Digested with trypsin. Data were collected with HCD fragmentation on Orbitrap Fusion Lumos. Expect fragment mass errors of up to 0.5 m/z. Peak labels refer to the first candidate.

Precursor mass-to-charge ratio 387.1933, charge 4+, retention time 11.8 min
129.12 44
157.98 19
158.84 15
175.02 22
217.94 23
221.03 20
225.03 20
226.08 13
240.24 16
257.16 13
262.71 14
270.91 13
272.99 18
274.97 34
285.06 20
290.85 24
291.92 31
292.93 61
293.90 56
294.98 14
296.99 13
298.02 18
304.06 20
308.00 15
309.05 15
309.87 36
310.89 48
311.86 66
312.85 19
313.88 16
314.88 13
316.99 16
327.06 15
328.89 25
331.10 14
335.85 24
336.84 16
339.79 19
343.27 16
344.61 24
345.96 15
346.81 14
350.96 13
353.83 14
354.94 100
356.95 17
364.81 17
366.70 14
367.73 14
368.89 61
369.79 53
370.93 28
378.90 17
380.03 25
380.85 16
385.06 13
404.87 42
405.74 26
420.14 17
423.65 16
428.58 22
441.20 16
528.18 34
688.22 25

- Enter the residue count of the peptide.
  13 residues in total.

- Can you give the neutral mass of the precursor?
  1544.744 Da = 4 × (m/z − 1.00728).

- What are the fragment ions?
  129.12 b2²⁺; 175.02 y1; 257.16 b2; 291.92 y7³⁺; 304.06 y2; 380.03 y6²⁺; 441.20 y3; 528.18 y4; 688.22 y5

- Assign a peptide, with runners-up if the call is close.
  KKLDSTNAC[Carbamidomethyl]SHER
Confidence in the match: confident, 99%
Runners-up: n/a